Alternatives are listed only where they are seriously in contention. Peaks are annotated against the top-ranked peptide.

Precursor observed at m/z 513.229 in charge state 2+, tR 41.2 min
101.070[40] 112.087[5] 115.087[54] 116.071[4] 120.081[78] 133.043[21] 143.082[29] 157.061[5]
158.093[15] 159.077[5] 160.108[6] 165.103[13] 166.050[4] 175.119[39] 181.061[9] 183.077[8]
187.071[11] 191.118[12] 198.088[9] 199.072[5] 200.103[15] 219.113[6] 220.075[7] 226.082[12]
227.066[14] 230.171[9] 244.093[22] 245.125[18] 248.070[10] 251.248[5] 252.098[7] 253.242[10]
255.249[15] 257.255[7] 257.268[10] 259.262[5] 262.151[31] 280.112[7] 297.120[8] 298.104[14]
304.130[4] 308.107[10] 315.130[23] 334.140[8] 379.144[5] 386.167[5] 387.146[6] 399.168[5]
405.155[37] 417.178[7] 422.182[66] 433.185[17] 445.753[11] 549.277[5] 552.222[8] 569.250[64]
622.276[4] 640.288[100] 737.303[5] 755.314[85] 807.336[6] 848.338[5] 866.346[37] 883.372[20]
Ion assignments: Q immonium (101.07); R-NH3 immonium (112.09); a2 (115.09); F immonium (120.08); C(cam) immonium (133.04); b2 (143.08); y1-NH3 (158.09); internal DA-CO (159.08); y1 (175.12); internal DA (187.07); internal AF-CO (191.12); internal AQ (200.10); internal AF (219.11); internal C[Carbamidomethyl]S-CO (220.08); internal QD (244.09); y2-NH3 (245.13); internal C[Carbamidomethyl]S (248.07); y2 (262.15); internal FC[Carbamidomethyl]-CO (280.11); internal FC[Carbamidomethyl] (308.11); internal AQD (315.13); internal DAF (334.14); internal AFC[Carbamidomethyl] (379.14); b4 (386.17); y3-NH3 (405.16); y3 (422.18); y7-H2O^2 (433.19); y4-NH3 (552.22); y4 (569.25); y5-H2O (622.28); y5 (640.29); y6-H2O (737.30); y6 (755.31); y7-NH3 (866.35); y7 (883.37)
Top hit: AAQDAFC[Carbamidomethyl]SR (99%)
Molecular formula: C41H64N14O15S; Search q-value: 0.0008; Residues the ladder does not order: none

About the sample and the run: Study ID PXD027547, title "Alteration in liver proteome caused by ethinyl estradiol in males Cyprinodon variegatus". Origin (species): Cyprinodon variegatus. Sample details: run type: fraction series; material: liver; sex: male; TMT mix: 5 ethinyl estradiol 100 ng/L pools and 5 solvent control (DMSO) pools; time: 7 days exposure. Proteins were proteolysed with trypsin. Acquisition instrument: LTQ Orbitrap Elite.